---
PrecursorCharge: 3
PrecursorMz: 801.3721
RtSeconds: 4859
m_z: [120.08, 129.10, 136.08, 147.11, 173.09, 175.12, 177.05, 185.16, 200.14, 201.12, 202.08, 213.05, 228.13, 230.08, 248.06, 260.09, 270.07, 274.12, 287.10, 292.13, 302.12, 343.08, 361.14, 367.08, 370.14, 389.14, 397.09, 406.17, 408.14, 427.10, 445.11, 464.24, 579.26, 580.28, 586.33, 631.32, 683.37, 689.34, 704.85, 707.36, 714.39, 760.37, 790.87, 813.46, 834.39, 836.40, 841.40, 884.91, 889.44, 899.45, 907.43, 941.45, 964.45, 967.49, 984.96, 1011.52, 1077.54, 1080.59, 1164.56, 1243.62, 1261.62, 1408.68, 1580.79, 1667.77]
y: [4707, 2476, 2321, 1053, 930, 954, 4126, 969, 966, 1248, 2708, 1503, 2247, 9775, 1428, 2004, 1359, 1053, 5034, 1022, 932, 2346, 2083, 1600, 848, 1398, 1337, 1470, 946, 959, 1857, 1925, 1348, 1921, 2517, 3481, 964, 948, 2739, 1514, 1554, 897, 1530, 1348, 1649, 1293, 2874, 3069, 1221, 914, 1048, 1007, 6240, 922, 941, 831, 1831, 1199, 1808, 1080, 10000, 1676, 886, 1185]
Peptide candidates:
1. NDGFSLTSGDFPSLGAEKDTSEK (0.99)
Elemental formula: C102H156N26O41
Error: +1.0 ppm
Cleavages seen: 18 of 22
Matched peaks: y12 = 1261.62, b2 = 230.08, y9 = 964.45, b3 = 287.10, imm(F) = 120.08, y12^2+ = 631.32, y17^2+ = 884.91, y13^2+ = 704.85, a2 = 202.08, y1-18 = 129.10, TSGD internal = 361.14, SGD internal = 260.09, y4 = 464.24, y10 = 1077.54, y11 = 1164.56, y13 = 1408.68, y16^2+ = 834.39, y15^2+ = 790.87, y6 = 707.36, b2-17 = 213.05, b3-17 = 270.07, y5 = 579.26, y7 = 836.40, SL internal = 201.12, y16 = 1667.77, y12-18 = 1243.62, y1 = 147.11, GFS-18 internal = 274.12, y8 = 907.43, GFS internal = 292.13, y18^2+ = 941.45, y6-18 = 689.34, y19^2+ = 984.96, y3-18^2+ = 173.09

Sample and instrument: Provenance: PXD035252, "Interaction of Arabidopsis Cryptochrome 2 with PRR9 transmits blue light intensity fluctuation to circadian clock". Species sampled: Arabidopsis thaliana. Sample conditions: genotype: PRR9:PRR9-GFP transgenic; material: seedlings; treatment: blue light 40 µmol m-2 s-1; time: 5 h blue light from ZT0 (ZT5); medium: MS medium with 3% sucrose; extract: GFP-Trap immunoprecipitation of PRR9-GFP, on-bead trypsin digest. The peptides result from digestion with trypsin. Instrument and fragmentation method: Orbitrap Fusion Lumos, HCD.